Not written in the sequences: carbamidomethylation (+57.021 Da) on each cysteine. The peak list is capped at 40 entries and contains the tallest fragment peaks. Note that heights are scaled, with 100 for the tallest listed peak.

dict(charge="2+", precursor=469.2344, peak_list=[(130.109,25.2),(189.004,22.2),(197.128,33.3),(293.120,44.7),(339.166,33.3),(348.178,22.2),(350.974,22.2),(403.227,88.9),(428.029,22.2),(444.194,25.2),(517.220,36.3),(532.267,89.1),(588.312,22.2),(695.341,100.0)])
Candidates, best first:
1) ELYEVER 95%
PTMs: none | Molecular formula: C41H64N10O15 | Calculated monoisotopic mass: 936.4553 Da | Error: -1.1 ppm | Explained intensity: 63% | Bond coverage: 3 of 6 | Protein match: Uncharacterized lipoprotein YedD (yedD, P31063) | Location: 95-101 | Protein's organism: Escherichia coli | Neutral mass: 936.454 Da | Order taken from the database: E1-L2, V5-R7
Peak identities: 339.166: y(5)-H2O^2; 348.178: y(5)^2; 403.227: y(3); 517.220: b(4)-H2O; 532.267: y(4); 695.341: y(5)

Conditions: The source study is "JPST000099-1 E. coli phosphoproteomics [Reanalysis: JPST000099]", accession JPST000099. Origin (species): Escherichia coli. Sample conditions: extract: phosphopeptide enrichment. Protein digestion was performed with trypsin. Recorded on TripleTOF 5600.